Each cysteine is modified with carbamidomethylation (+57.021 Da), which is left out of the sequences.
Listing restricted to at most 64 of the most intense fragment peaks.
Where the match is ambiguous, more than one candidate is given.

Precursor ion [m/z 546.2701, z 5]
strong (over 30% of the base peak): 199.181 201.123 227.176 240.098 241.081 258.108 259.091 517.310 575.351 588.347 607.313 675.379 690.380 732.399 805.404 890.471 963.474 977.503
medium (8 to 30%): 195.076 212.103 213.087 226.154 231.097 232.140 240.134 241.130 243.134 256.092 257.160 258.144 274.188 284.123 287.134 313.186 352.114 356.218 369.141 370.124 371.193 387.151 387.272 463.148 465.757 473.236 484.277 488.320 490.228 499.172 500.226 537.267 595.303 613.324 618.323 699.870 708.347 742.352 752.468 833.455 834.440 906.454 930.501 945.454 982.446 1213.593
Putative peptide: ILEQEEEEEQAGKPGEPSKKEEGR with an M+1 precursor (prob. 90%)
Mods: none
Intensity explained: 26%
Cleavages seen: 12 of 23
Source protein: Serrate RNA effector molecule homolog (SRRT, Q9BXP5)
Residues: 267-290
Order not fixed by the main ion series: E7-A11, G12-K13, P14-E16, S18-K19, G23-R24
Fragment assignments: 199.181 [a2], 227.176 [b2], 232.140 [y2], 257.160 [AGK internal], 284.123 [PGE internal], 313.186 [PSK internal], 356.218 [b3], 369.141 [EQE-H2O internal], 371.193 [LEQ internal], 387.151 [EQE internal], 465.757 [y8++], 484.277 [b4], 490.228 [y4], 595.303 [b5-H2O], 607.313 [y11++], 613.324 [b5], 618.323 [y5], 699.870 [y13++], 742.352 [b6], 833.455 [y7], 930.501 [y8], 982.446 [b8-H2O]

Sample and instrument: Species sampled: Homo sapiens. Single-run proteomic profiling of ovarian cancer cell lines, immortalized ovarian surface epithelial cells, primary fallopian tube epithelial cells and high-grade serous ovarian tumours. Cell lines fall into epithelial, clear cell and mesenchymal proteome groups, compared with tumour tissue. Sample conditions: material: cell line; strain: OVCAR5. enzyme=trypsin. MS2 fragmentation method: HCD.